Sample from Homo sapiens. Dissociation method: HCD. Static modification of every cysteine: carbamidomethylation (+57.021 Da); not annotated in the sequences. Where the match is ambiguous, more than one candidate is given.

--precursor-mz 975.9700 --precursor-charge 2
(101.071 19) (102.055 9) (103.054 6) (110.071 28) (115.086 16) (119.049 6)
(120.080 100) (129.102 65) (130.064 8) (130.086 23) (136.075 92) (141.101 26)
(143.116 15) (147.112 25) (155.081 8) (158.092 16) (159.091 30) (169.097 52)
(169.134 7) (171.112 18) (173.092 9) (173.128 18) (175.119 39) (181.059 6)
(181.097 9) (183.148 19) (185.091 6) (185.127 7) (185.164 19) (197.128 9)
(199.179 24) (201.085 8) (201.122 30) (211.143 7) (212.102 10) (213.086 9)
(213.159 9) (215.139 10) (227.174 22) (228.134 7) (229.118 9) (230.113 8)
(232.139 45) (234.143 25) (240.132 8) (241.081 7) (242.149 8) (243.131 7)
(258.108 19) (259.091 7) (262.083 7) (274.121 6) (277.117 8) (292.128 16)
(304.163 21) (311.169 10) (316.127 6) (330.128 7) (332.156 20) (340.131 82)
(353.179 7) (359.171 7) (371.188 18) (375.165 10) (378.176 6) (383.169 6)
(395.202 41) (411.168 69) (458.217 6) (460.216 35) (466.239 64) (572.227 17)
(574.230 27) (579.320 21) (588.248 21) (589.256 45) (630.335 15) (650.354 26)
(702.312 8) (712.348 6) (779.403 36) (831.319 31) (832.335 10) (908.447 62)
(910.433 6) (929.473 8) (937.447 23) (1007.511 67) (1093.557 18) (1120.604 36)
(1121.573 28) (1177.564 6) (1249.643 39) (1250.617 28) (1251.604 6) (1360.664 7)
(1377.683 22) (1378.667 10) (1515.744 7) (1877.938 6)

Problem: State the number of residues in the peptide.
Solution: It has 17 residues.

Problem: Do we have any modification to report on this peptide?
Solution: Yes, it bears cyclisation to pyroglutamate on the N-terminus.

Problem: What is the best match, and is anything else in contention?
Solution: [Gln->pyro-Glu]-QMPAYQELVEEAIAYGR
Probability correct: 0.99

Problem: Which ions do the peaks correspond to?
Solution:
101.071  immonium Q
102.055  immonium E
136.075  immonium Y
158.092  y1-NH3
175.119  y1
232.139  y2
292.128  internal AYG
330.128  internal EEA
332.156  internal PAY
340.131  b3
353.179  internal QEL-H2O
371.188  internal QEL
378.176  y3-NH3
395.202  y3
411.168  b4
460.216  internal PAYQ
466.239  y4
574.230  b5
579.320  y5
589.256  internal PAYQE
650.354  y6
779.403  y7
831.319  b7
908.447  y8
1007.511  y9
1120.604  y10
1249.643  y11
1360.664  y12-NH3
1377.683  y12

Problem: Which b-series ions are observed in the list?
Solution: b3, b4, b5 and b7.